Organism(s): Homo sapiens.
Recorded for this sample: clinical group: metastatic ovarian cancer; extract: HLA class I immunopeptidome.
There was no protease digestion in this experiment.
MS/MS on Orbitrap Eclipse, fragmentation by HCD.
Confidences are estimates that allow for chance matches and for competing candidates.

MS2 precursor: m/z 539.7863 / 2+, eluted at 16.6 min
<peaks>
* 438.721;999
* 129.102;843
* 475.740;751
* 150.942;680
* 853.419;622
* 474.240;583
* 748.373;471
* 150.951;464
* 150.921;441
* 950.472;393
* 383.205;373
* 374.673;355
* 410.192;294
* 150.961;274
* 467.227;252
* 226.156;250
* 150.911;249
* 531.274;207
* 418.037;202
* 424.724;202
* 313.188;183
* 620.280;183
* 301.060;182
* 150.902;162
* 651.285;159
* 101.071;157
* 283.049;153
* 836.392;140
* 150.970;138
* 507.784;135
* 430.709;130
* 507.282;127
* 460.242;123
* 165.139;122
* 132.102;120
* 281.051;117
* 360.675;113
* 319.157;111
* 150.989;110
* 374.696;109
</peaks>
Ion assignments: [(132.102, "y1"), (853.419, "y8"), (950.472, "y9"), (475.740, "y9²⁺"), (226.156, "b2"), (748.373, "b7"), (438.721, "b8²⁺"), (474.240, "b9²⁺"), (313.188, "y3-H2O"), (836.392, "y8-NH3"), (467.227, "y9-NH3²⁺"), (531.274, "parent-NH3²⁺"), (620.280, "internal PPNSSH"), (651.285, "internal PNSSHQ"), (101.071, "Q immonium")]
Ranking:
1) KPPNSSHQAL | 99%
Modifications: none
Molecular formula: C46H75N15O15
Monoisotopic mass: 1077.5567 Da
Precursor error: +1.2 ppm
Share of listed intensity explained: 47%
Bond coverage: 5 of 9
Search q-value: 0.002
Source protein: Histone deacetylase 9 (HDAC9, Q9UKV0)
Location: 386-395
Neutral mass: 1077.558 Da
Order not shown by the fragments: P3-H7